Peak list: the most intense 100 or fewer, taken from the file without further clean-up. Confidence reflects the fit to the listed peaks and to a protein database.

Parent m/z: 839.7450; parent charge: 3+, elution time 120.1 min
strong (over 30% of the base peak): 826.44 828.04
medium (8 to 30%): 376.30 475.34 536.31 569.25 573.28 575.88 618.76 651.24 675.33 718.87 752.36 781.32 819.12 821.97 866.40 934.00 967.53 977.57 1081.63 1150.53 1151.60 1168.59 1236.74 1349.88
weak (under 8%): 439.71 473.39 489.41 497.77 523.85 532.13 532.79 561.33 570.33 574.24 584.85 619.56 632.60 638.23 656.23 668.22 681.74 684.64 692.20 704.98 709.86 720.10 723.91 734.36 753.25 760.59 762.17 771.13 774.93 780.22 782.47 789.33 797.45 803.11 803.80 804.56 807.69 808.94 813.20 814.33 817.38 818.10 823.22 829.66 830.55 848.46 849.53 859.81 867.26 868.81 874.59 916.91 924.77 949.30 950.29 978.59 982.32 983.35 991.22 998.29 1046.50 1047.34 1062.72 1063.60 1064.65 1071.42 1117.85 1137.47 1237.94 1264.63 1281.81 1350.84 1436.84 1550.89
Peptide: [TMT6plex]-C[Carbamidomethyl]YDLPVC[Carbamidomethyl]VLSNTNTDC[Carbamidomethyl]K[TMT6plex]
Assignment confidence: 0.99
Elemental formula: C100[13C]8H175N25[15N]2O35S3
Precursor error: +0.7 ppm
Share of listed intensity explained: 48%
Cleavages seen: 13 of 16
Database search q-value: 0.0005
Protein: Tenascin (PAPYR_951, A0ABQ8UT77)
Protein's organism: Paratrimastix pyriformis
Order taken from the database: C1-D3, P5-V6
Peak annotations: b12(2+) 826.44; b9(2+) 675.33; b8(2+) 618.76; b4 781.32; y5 866.40; b14(2+) 934.00; y6 967.53; y4 752.36; b6 977.57; b10(2+) 718.87; y8-H2O(2+) 575.88; y7 1081.63; y2 536.31; y8-NH3 1151.60; y1 376.30; b9 1349.88; y3 651.24; y8 1168.59; b8 1236.74; y8-H2O 1150.53; y11(2+) 771.13; b10 1436.84; y5 iso1 867.26; b11 1550.89; y5-H2O 848.46; b3 668.22; b7 1137.47; b4 iso1 782.47; y4-H2O 734.36; b9 iso1 1350.84; y9 1281.81; y8(2+) 584.85; b8 iso1 1237.94; b6 iso1 978.59; y4 iso1 753.25

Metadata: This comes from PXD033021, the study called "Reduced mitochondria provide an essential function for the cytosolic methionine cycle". The sample was sourced from Paratrimastix pyriformis. Conditions of this sample: material: cells; tmt channels: differential centrifugation subcellular fractions (LOPIT). Cleavage enzyme: trypsin. Data were collected with CID fragmentation on Orbitrap Fusion. Low-resolution MS/MS; allow 0.5 m/z on fragment masses.